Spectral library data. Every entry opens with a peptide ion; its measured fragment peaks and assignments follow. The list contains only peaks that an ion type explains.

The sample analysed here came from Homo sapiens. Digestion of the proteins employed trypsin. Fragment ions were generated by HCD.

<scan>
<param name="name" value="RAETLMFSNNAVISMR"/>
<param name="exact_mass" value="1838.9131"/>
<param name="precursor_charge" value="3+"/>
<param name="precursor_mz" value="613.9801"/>
<productMz>120.081 158.092 175.119 184.071 202.083 207.113 229.094 235.108 285.156 289.133 300.130 306.160 316.126 357.189 376.165 387.164 393.192 425.218 440.225 441.209 458.236 488.266 489.253 506.276 543.326 571.321 574.264 582.778 605.345 609.293 609.782 618.296 674.366 676.381 702.361 773.396 790.423 821.434 849.428 887.435 904.468 918.451 936.462 974.475 991.500 1022.510 1050.507 1121.533 1138.567 1164.552 1218.561 1235.590</productMz>
<rel>4941 447 1340 286 566 249 442 267 265 400 336 483 479 461 769 379 3545 245 257 270 1037 323 333 8389 1029 5854 698 1140 7773 320 799 2229 2080 4060 10000 396 2006 1376 3276 757 1331 716 1205 1345 1532 247 1333 549 598 271 264 459</rel>
<label>"imm(F)" "y1-NH3" "y1" "internal SN-H2O" "internal SN" "internal FS-CO" "internal NN" "internal FS" "internal NAV" "y2-NH3" "internal NNA" "y2" "internal SNN" "b3" "y3-NH3" "internal SNNA" "y3" "b7++" "b4-H2O" "b4-NH3" "b4" "y4-H2O" "y4-NH3" "y4" "a5" "b5" "b10-NH3++" "b10++" "y5" "b11-H2O++" "b11-NH3++" "b11++" "a6" "y6" "b6" "y7-NH3" "y7" "a7" "b7" "y8-NH3" "y8" "b8-H2O" "b8" "y9-NH3" "y9" "a9" "b9" "y10-NH3" "y10" "b10" "b11-NH3" "b11"</label>
</scan>
Posterior probability: 0.99

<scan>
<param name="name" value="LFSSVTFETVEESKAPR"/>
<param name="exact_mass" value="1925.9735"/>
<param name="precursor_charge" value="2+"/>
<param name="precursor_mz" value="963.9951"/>
<productMz>120.080 175.119 233.164 261.159 272.171 343.208 348.192 417.212 435.225 506.296 516.279 534.289 558.336 635.342 687.378 697.344 746.882 790.394 816.414 825.409 833.914 907.454 915.489 954.983 1016.535 1145.577 1292.647 1393.689 1492.741 1579.782 1580.776 1666.823</productMz>
<rel>2656 902 4174 3437 2626 2431 1093 2150 778 870 1766 469 1863 871 1704 1601 1061 1536 3468 735 2538 777 2227 1071 4960 5237 5802 10000 926 731 817 1671</rel>
<label>"imm(F)" "y1" "a2" "b2" "y2" "y3" "b3" "b4-H2O" "b4" "a5" "b5-H2O" "b5" "y5" "b6" "y6" "y12++" "y13++" "y14++" "y7" "y15-NH3++" "y15++" "y16++" "y8" "precursor-H2O++" "y9" "y10" "y11" "y12" "y13" "y14" "y14 isotope" "y15"</label>
</scan>
Posterior probability: 0.99

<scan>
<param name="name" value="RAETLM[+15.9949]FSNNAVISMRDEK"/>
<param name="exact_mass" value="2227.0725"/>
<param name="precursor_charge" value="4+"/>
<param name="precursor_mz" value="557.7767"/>
<productMz>120.081 129.102 130.087 147.113 258.145 276.156 300.131 357.188 359.683 430.241 440.226 458.236 541.775 542.029 543.325 553.313 571.321 581.797 638.819 678.319 682.339 718.357 755.870 756.374 765.358 829.384 878.440 977.511 1048.548</productMz>
<rel>3733 1774 1237 2484 1648 1610 1045 997 833 707 1996 5991 748 787 2388 1150 10000 829 1290 723 2205 3154 1843 2520 3457 815 4585 1953 745</rel>
<label>"imm(F)" "y1-H2O" "y1-NH3" "y1" "y2-H2O" "y2" "internal NNA" "b3" "b6++" "a4" "b4-H2O" "b4" "precursor-CH4SO++++" "precursor-CH4SO++++ isotope" "a5" "b5-H2O" "b5" "y10++" "y11++" "y5" "y12++" "b6" "y13++" "y13++ isotope" "y6" "y14++" "y7" "y8" "y9"</label>
</scan>
Posterior probability: 0.99